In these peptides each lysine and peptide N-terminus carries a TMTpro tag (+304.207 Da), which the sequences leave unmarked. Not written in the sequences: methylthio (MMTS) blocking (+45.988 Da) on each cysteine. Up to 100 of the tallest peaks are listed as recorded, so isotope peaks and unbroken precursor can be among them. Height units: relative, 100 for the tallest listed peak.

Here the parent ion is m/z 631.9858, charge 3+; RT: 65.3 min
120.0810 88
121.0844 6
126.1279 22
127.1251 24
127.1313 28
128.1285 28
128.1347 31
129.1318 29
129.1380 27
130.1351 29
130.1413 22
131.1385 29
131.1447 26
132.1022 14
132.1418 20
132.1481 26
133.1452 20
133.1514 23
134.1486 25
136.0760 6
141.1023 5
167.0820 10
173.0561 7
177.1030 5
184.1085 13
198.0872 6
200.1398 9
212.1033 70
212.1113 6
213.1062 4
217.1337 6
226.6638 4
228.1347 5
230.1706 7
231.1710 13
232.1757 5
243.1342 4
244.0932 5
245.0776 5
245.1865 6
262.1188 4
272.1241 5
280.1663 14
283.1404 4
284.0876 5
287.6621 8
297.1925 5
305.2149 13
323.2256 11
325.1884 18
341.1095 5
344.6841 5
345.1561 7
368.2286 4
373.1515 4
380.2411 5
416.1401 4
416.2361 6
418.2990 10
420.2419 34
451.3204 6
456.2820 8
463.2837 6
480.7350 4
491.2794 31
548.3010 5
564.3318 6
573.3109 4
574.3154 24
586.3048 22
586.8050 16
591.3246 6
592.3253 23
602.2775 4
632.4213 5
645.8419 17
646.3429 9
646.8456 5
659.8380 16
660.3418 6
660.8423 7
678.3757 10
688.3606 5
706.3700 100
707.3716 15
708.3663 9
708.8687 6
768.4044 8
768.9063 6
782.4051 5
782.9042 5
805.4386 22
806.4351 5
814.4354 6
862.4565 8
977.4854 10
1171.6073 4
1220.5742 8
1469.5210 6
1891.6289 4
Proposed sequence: DATNVGDEGGFAPNIL
P(correct): 0.99
Mods: only the fixed ones
Monoisotopic mass: 1892.9441 Da
Intensity explained: 73%
Backbone bonds with an ion: 10 of 15
Termini: one end was not made by the enzyme
Explained peaks: 120.08 [F immonium], 121.08 [F immonium iso1], 126.13 [tag reporter], 127.13 [tag reporter], 127.13 [tag reporter], 128.13 [tag reporter], 128.13 [tag reporter], 129.13 [tag reporter], 129.14 [tag reporter], 130.14 [tag reporter], 130.14 [tag reporter], 131.14 [tag reporter], 131.14 [tag reporter], 132.14 [tag reporter], 132.15 [tag reporter], 133.15 [tag reporter], 133.15 [tag reporter], 134.15 [tag reporter], 173.06 [GD internal], 184.11 [PN-CO internal], 200.14 [NI-CO internal], 212.10 [PN internal], 213.11 [PN internal iso1], 228.13 [NI internal], 244.09 [EGG internal], 245.08 [DE internal], 245.19 [y2], 262.12 [GGF internal], 272.12 [VGD internal], 283.14 [APN internal], 305.21 [tag ion], 325.19 [PNI internal], 420.24 [b1], 456.28 [y4], 463.28 [a2], 491.28 [b2], 564.33 [a3], 574.32 [b3-H2O], 592.33 [b3], 678.38 [a4], 688.36 [b4-H2O], 706.37 [b4], 707.37 [b4 iso1], 805.44 [b5], 806.44 [b5 iso1], 862.46 [b6], 977.49 [b7], 1220.57 [b10]

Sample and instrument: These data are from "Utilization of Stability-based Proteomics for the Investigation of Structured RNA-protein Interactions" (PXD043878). Taxonomy: Homo sapiens. Conditions of this sample: strain: LNCaP; material: nuclear lysate. The proteins underwent trypsin digestion. Spectra were recorded on Orbitrap Exploris 480 using HCD fragmentation.